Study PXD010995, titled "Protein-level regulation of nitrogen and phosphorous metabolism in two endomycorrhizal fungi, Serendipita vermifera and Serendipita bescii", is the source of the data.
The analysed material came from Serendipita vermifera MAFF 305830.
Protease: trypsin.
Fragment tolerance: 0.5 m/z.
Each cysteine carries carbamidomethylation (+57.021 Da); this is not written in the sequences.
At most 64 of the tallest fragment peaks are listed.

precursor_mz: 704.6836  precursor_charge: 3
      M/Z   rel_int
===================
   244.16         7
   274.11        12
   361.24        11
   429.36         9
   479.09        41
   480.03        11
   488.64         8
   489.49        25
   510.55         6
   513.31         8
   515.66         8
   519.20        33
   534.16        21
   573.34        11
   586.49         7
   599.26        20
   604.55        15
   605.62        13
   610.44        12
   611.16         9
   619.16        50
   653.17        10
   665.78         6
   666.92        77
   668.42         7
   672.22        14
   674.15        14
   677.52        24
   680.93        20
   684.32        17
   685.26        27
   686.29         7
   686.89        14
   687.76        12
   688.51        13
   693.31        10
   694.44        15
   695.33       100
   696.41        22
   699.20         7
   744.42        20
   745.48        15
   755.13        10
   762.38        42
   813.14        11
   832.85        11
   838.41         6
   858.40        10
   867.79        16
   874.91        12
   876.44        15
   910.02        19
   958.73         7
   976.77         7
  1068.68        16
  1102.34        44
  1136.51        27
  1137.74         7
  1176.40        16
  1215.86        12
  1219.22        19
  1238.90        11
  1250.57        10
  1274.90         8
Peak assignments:
361.24	y2
489.49	y4
510.55	b9-H2O(2+)
519.20	b9(2+)
604.55	y5
610.44	b11-H2O(2+)
619.16	b11(2+)
666.92	b12-H2O(2+)
688.51	y6-NH3
694.44	b6-H2O
695.33	b6-NH3 or b13-H2O(2+)
744.42	y7-H2O
755.13	b14(2+)
762.38	y7
876.44	b17(2+)
976.77	y9
1136.51	b10
Peptide call: (pyro)-QTDDIRPDLVTIGTDGAWR
Estimated confidence: good
PTMs: cyclisation to pyroglutamate on the N-terminus
Molecular formula: C91H142N26O32
Calculated mass: 2111.0283 Da
Mass error: +0.3 ppm
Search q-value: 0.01
From protein: Carboxylesterase type B domain-containing protein (M408DRAFT_14228, A0A0C3BPZ3)
Neutral mass: 2111.029 Da